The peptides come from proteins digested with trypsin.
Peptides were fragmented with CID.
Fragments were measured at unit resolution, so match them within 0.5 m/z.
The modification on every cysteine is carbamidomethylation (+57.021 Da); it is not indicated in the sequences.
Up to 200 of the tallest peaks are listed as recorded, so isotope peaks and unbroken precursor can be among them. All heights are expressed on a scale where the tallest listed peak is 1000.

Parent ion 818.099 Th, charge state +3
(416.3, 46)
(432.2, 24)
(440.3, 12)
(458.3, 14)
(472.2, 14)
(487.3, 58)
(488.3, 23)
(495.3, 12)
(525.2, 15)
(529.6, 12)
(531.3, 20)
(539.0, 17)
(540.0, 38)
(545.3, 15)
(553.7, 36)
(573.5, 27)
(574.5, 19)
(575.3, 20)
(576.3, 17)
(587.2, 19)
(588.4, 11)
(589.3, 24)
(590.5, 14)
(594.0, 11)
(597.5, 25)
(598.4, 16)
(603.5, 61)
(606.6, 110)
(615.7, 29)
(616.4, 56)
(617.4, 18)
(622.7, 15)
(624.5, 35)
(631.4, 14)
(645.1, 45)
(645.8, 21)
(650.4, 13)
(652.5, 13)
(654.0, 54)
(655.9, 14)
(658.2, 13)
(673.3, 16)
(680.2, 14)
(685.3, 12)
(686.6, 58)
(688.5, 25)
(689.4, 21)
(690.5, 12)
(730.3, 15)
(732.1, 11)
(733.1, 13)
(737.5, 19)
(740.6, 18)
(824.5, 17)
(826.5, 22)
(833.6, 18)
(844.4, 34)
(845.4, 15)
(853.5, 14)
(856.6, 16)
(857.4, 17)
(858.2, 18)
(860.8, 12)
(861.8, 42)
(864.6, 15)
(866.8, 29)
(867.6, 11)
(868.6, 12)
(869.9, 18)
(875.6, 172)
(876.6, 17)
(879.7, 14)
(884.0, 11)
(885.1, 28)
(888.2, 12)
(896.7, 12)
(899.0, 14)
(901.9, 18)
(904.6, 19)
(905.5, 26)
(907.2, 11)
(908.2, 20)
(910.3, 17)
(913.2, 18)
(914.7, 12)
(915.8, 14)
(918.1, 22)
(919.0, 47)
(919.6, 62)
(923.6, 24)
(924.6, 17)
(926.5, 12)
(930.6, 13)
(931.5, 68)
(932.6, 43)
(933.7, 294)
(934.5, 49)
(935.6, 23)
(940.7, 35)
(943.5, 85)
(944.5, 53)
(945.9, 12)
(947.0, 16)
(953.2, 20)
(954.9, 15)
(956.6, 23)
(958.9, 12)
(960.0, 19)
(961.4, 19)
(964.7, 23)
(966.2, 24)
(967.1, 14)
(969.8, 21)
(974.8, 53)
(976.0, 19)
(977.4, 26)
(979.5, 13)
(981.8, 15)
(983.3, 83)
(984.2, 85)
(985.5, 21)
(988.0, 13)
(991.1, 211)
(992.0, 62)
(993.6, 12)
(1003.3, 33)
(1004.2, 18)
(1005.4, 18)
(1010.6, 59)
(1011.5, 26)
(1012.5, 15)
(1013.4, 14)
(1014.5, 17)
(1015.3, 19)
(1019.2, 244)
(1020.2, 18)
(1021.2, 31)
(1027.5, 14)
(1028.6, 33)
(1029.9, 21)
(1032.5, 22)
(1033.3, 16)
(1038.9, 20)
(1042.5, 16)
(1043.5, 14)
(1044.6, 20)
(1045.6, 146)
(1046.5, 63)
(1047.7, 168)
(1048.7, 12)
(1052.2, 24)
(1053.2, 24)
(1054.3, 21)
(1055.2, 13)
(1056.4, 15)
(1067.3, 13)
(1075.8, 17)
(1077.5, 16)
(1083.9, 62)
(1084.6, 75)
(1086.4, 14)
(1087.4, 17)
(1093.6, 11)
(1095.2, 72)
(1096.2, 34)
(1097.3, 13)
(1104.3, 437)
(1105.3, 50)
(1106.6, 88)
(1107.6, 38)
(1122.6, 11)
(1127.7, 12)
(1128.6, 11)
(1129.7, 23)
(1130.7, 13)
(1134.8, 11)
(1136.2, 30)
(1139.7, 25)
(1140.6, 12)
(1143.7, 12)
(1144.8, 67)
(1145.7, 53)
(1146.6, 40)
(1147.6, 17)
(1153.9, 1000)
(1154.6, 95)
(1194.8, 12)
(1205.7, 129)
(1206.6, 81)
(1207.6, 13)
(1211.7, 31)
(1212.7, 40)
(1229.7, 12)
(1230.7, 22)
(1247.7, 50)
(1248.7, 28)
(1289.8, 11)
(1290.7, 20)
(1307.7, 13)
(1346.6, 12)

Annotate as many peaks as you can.
416.3: y_4 | 487.3: y_5 | 616.4: y_6 | 931.5: y_9 | 1045.6: y_10 | 1247.7: y_12 | 844.4: b_7 | 943.5: b_8 | 1106.6: b_9 | 1205.7: b_10 | 875.6: b_15++ | 919.0: b_16++ | 983.3: b_17++ | 1019.2: b_18++ | 1047.7: b_19++ | 1104.3: b_20++ | 1153.9: b_21++ | 1028.6: y_10-NH3 | 826.5: b_7-H2O | 488.3: y_5 M+1 | 617.4: y_6 M+1 | 845.4: b_7 M+1 | 932.6: y_9 M+1 | 944.5: b_8 M+1 | 1046.5: y_10 M+1 | 1107.6: b_9 M+1 | 1206.6: b_10 M+1 | 1248.7: y_12 M+1

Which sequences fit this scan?
LFFGHEIVYVTTNDLSEAGLVK (prob. 99%)

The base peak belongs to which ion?
m/z 1153.9 is identified as b_21++, representing the first 21 residues (LFFGHEIVYVTTNDLSEAGLV), charge 2+.

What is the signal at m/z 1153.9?
m/z 1153.9 corresponds to b_21++, i.e. the first 21 residues (LFFGHEIVYVTTNDLSEAGLV), charge 2+.

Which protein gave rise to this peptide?
Zn-dependent protease (AZI86_17235, A0A150WEM3, Bdellovibrio bacteriovorus), residues 57 to 78; it is shared, with other genes numbering 1.

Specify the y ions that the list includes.
y4, y5, y6, y9, y10 and y12.